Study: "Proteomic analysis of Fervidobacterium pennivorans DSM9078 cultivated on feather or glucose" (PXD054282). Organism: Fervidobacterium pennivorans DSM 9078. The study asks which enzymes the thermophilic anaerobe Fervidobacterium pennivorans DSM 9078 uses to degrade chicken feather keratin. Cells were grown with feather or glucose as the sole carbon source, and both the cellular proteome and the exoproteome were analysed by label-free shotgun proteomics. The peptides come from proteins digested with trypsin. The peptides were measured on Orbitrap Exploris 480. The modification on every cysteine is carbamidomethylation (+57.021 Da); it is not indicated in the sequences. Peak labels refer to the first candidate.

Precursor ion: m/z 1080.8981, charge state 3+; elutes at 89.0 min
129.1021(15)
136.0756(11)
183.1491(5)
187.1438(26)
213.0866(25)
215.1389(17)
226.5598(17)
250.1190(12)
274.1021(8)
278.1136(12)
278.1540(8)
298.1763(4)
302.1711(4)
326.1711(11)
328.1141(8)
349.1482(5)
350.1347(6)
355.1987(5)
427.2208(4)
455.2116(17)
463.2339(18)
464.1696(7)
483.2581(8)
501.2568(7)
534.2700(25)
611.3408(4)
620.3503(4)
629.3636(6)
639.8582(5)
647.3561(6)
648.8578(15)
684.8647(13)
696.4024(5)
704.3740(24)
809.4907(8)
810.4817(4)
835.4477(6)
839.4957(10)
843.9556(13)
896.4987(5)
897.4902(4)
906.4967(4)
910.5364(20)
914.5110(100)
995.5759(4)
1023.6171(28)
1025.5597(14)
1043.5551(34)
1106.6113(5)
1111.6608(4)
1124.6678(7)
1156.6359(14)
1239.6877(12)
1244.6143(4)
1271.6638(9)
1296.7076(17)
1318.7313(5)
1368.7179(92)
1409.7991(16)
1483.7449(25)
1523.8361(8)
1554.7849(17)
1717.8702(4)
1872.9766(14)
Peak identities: y2 +MK at 278.1540 | y4 +GQ at 463.2339 | y5 +A at 534.2700 | y6 +L at 647.3561 | y7 +G at 704.3740 | y9 +PL at 914.5110 | y10 +E at 1043.5551 | y11 +I at 1156.6359 | y12 +D at 1271.6638 | y13 +P at 1368.7179 | y13²⁺ at 684.8647 | y14 +D at 1483.7449 | y15 +A at 1554.7849 | b2 +TL at 215.1389 | b3 +S at 302.1711 | b7 at 629.3636 | b9 +PI at 839.4957 | b10 +A at 910.5364 | b11 +I at 1023.6171 | b12 +T at 1124.6678 | b13 +D at 1239.6877 | b13²⁺ at 620.3503 | b14 +G at 1296.7076 | b14²⁺ at 648.8578 | b15 +I at 1409.7991 | b16 +N at 1523.8361 | b17²⁺ +Y at 843.9556 | b19 +AD at 1872.9766 | y1-H2O at 129.1021 | y9-NH3 at 897.4902 | b4-H2O at 355.1987 | b6-H2O at 483.2581 | b14-H2O²⁺ at 639.8582 | b15-H2O²⁺ at 696.4024 | b17-NH3²⁺ at 835.4477 | a2 at 187.1438 | int. DP at 213.0866 | int. NY-CO at 250.1190 | int. TDG at 274.1021 | int. NY at 278.1136 | int. PDI at 326.1711 | int. DPD at 328.1141 | int. NYA at 349.1482 | int. YAD at 350.1347 | int. PDIE at 455.2116 | int. PIAITD at 611.3408 | imm. Y at 136.0756
Candidate sequences: {"TLSAGAKPIAITDGINYADPDIEPLGLAGQMK": 0.99}
Molecular formula: C143H234N36O47S
Theoretical neutral mass: 3239.6748 Da
Precursor mass error: -0.7 ppm
Share of listed intensity explained: 88%
Source protein: Phosphoribosylformylglycinamidine synthase subunit PurL (purL, H9UD59)
Species: Fervidobacterium pennivorans
Precursor neutral mass: 3239.672 Da
Order not fixed by the main ion series: T1-L2, A4-K7, P8-I9, P24-L25, G29-Q30, M31-K32